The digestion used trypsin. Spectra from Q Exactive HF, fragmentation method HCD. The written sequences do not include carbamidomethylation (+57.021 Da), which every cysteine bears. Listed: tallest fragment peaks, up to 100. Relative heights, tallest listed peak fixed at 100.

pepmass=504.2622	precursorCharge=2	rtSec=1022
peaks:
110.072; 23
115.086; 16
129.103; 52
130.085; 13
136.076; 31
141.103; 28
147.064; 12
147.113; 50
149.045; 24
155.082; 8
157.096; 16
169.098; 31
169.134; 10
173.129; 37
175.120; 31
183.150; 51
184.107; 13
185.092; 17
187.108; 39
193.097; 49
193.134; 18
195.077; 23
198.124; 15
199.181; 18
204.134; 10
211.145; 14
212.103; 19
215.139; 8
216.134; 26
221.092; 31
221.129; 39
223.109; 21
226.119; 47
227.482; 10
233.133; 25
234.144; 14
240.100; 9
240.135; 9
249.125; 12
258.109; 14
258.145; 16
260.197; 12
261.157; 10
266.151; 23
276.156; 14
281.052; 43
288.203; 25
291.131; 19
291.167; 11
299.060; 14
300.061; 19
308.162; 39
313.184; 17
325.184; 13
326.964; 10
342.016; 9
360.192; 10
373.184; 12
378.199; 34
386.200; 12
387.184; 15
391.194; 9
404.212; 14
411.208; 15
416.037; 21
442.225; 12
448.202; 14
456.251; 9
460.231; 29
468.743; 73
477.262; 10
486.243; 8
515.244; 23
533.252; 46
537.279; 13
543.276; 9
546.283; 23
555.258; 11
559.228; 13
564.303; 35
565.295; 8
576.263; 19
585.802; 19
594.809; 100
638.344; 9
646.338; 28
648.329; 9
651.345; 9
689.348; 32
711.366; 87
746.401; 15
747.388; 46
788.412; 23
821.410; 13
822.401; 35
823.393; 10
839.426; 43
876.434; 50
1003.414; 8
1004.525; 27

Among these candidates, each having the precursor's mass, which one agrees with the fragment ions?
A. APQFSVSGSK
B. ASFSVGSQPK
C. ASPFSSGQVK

Answer: A

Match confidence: high, 99%
Assigned peaks:
ion	m/z
y(1)-H2O	129.103
y(1)-NH3	130.085
a(2)	141.103
y(1)	147.113
b(2)	169.098
y(2)-H2O	216.134
y(2)	234.144
y(3)	291.167
y(4)-H2O	360.192
y(4)	378.199
y(8)-H2O 2+	411.208
y(9) 2+	468.743
y(5)	477.262
y(6)-H2O	546.283
y(6)	564.303
y(7)	711.366
y(8)-H2O	821.410
y(8)-NH3	822.401
y(8)	839.426
Further peaks fit a co-eluting peptide: GYVLQEDGK, charge 2, m/z 504.75; its peaks: y(2) 204.134, b(2) 221.092, y(4) 448.202, y(5) 576.263, y(6) 689.348, y(7) 788.412